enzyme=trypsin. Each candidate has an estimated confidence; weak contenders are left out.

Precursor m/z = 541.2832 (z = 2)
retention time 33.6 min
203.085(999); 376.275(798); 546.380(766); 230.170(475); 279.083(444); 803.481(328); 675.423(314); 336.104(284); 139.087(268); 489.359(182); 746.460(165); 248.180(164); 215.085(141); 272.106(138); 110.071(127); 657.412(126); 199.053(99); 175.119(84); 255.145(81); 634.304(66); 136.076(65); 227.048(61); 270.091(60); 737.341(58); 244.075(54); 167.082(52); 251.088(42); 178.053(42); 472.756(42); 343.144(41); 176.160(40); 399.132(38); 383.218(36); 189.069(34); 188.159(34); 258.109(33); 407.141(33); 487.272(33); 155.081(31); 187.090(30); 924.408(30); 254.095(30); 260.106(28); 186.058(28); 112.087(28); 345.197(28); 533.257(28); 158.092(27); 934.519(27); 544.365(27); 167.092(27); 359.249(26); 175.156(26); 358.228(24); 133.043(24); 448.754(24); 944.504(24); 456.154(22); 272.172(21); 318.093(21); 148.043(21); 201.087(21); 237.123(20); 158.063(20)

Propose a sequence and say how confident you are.
M[+15.9949]MGAEGLK[+229.1629], probability 0.95

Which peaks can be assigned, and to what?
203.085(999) [n/a]; 376.275(798) [y1]; 546.380(766) [y3]; 230.170(475) [tag ion]; 279.083(444) [b2]; 803.481(328) [y6]; 675.423(314) [y4]; 336.104(284) [b3]; 139.087(268) [n/a]; 489.359(182) [y2]; 746.460(165) [y5]; 248.180(164) [n/a]; 215.085(141) [b2-CH4SO]; 272.106(138) [b3-CH4SO]; 110.071(127) [n/a]; 657.412(126) [y4-H2O]; 199.053(99) [n/a]; 175.119(84) [n/a]; 255.145(81) [n/a]; 634.304(66) [n/a]; 136.076(65) [n/a]; 227.048(61) [n/a]; 270.091(60) [n/a]; 737.341(58) [n/a]; 244.075(54) [n/a]; 167.082(52) [n/a]; 251.088(42) [a2]; 178.053(42) [n/a]; 472.756(42) [n/a]; 343.144(41) [b4-CH4SO]; 176.160(40) [n/a]; 399.132(38) [n/a]; 383.218(36) [n/a]; 189.069(34) [internal MG]; 188.159(34) [n/a]; 258.109(33) [internal GAE]; 407.141(33) [b4]; 487.272(33) [n/a]; 155.081(31) [n/a]; 187.090(30) [n/a]; 924.408(30) [n/a]; 254.095(30) [n/a]; 260.106(28) [internal MGA]; 186.058(28) [n/a]; 112.087(28) [n/a]; 345.197(28) [n/a]; 533.257(28) [n/a]; 158.092(27) [n/a]; 934.519(27) [y7]; 544.365(27) [n/a]; 167.092(27) [n/a]; 359.249(26) [y1-NH3]; 175.156(26) [n/a]; 358.228(24) [n/a]; 133.043(24) [n/a]; 448.754(24) [n/a]; 944.504(24) [n/a]; 456.154(22) [n/a]; 272.172(21) [n/a]; 318.093(21) [b3-H2O]; 148.043(21) [n/a]; 201.087(21) [internal AE]; 237.123(20) [n/a]; 158.063(20) [n/a]